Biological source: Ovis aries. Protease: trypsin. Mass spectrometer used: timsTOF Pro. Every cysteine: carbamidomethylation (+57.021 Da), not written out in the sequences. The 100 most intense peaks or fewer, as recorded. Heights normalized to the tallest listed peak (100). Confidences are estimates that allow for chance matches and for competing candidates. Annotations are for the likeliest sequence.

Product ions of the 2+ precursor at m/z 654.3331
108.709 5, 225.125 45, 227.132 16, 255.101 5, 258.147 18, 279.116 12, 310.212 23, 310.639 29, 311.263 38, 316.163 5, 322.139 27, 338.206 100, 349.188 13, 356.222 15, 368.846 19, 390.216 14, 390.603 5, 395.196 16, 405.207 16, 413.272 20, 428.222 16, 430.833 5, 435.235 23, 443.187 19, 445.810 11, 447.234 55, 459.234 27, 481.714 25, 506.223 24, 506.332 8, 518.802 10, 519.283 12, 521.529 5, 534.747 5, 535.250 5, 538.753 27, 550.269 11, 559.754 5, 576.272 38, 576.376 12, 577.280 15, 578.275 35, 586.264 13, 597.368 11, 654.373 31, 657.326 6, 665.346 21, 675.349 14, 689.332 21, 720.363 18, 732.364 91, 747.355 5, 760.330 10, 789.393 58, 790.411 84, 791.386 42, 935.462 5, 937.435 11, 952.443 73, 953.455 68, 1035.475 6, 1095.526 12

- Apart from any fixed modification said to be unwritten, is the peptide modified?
  Yep: acetylation on the N-terminus.

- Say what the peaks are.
    390.216 y(4)
  447.234 y(5)
  576.272 y(6)
  675.349 y(7)
  732.364 y(8)
  789.393 y(9)
  395.196 y(9)(2+)
  952.443 y(10)
  356.222 b(3)
  519.283 b(4)
  316.163 y(3)-NH3
  657.326 y(7)-H2O
  225.125 b(2)-H2O
  338.206 b(3)-H2O
  577.280 y(6) 13C
  953.455 y(10) 13C

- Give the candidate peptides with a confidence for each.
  {"[Acetyl]-VTLYGGVEGGGTR": "99%"}

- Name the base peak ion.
  Ion b(3)-H2O is the peak at m/z 338.206: the first 3 residues (VTL), charge 1+ after loss of water.

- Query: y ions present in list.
  y4, y5, y6, y7, y8, y9 and y10.

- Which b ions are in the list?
  b3 and b4.